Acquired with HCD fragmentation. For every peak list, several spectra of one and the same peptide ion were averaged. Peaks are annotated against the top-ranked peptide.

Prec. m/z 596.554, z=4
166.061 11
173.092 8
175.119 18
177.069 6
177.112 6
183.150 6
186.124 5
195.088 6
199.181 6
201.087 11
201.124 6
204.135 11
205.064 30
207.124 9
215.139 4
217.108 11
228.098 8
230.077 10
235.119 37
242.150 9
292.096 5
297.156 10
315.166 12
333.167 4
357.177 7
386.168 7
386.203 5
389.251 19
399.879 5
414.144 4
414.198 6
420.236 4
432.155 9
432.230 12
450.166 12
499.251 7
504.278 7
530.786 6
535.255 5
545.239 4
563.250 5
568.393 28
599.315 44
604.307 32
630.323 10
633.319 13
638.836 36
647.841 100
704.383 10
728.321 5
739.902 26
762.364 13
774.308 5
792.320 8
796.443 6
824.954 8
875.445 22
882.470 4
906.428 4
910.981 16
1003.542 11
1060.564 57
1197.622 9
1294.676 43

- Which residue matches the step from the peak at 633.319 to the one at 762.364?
  A gap of 129.045 fits glutamate (E), residue mass 129.043.

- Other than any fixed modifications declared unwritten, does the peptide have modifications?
  Affirmative: oxidation on M1 and deamidation on N8.

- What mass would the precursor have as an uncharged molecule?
  By the relation M = (m/z − 1.00728) × 4, M is 2382.187 Da.

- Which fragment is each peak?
  y1 175.119; y3 389.251; y4 504.278; y5 633.319; y6 762.364; y7 875.445; y8 1003.542; y9 1060.564; y9^2 530.786; y10 1197.622; y10^2 599.315; y10^3 399.879; y11 1294.676; y11^2 647.841; y11^3 432.230; y12^2 704.383; y13^2 739.902; y14^2 796.443; y15^2 824.954; y16^2 882.470; y17^2 910.981; b2 205.064; b3 292.096; b5 450.166; b6 563.250; b9 792.320; y3-H2O^2 186.124; y11-H2O^2 638.836; b3-CH4SO 228.098; b5-CH4SO 386.168; b5-H2O 432.155; b6-CH4SO 499.251; b6-H2O 545.239; b9-CH4SO 728.321; b9-H2O 774.308; a2 177.069; a6 535.255; internal HG 195.088; internal PH-CO 207.124; internal TL 215.139; internal GN[+0.9840]G 230.077; internal PH 235.119; internal GIA 242.150; internal N[+0.9840]GIA 357.177; internal PHGK 420.236

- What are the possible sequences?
    M[+15.9949]GSTGIGN[+0.9840]GIAIPHGKLEEDTLR 0.99